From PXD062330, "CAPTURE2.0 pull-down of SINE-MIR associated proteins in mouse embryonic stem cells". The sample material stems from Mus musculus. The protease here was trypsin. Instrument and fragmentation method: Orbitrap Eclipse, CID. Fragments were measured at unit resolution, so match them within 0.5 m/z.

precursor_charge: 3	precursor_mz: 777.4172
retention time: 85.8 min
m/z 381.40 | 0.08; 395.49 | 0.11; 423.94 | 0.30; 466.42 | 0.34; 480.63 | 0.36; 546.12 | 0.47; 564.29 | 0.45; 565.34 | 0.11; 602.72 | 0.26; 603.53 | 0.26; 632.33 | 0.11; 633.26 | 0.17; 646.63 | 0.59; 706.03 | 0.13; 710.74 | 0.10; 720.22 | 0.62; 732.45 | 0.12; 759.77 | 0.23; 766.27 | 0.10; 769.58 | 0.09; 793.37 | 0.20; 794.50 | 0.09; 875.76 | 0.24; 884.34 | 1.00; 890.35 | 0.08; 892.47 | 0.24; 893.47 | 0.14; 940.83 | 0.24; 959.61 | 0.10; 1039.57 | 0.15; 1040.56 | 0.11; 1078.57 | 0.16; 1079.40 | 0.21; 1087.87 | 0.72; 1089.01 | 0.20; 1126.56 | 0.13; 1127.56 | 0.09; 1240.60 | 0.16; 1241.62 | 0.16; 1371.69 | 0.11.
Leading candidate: [TMT6plex]-K[TMT6plex]AMGIMNSFVNDIFER
Est. probability: 99%
Next best: none close
PTMs: a TMT 6/10/11-plex tag on the N-terminus and a TMT 6/10/11-plex tag on K1 | Explained intensity: 63% | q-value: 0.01 | Neutral mass: 2329.230 Da | Specificity: one end was not made by the enzyme | Residues whose order the peaks leave open: K1-M3, N11-D12, F14-E15
Fragment annotation:
m/z 381.40 | 0.08 (?); 395.49 | 0.11 (b_3^2); 423.94 | 0.30 (b_4^2); 466.42 | 0.34 (?); 480.63 | 0.36 (b_5^2); 546.12 | 0.47 (b_6^2); 564.29 | 0.45 (y_4); 565.34 | 0.11 (y_4 iso1); 602.72 | 0.26 (?); 603.53 | 0.26 (?); 632.33 | 0.11 (?); 633.26 | 0.17 (?); 646.63 | 0.59 (b_8^2); 706.03 | 0.13 (?); 710.74 | 0.10 (?); 720.22 | 0.62 (b_9^2); 732.45 | 0.12 (?); 759.77 | 0.23 (?); 766.27 | 0.10 (?); 769.58 | 0.09 (b_10^2); 793.37 | 0.20 (y_6); 794.50 | 0.09 (y_6 iso1); 875.76 | 0.24 (?); 884.34 | 1.00 (b_12^2); 890.35 | 0.08 (?); 892.47 | 0.24 (y_7); 893.47 | 0.14 (y_7 iso1); 940.83 | 0.24 (b_13^2); 959.61 | 0.10 (b_5); 1039.57 | 0.15 (y_8); 1040.56 | 0.11 (y_8 iso1); 1078.57 | 0.16 (b_15^2); 1079.40 | 0.21 (?); 1087.87 | 0.72 (?); 1089.01 | 0.20 (?); 1126.56 | 0.13 (y_9); 1127.56 | 0.09 (y_9 iso1); 1240.60 | 0.16 (y_10); 1241.62 | 0.16 (?); 1371.69 | 0.11 (y_11).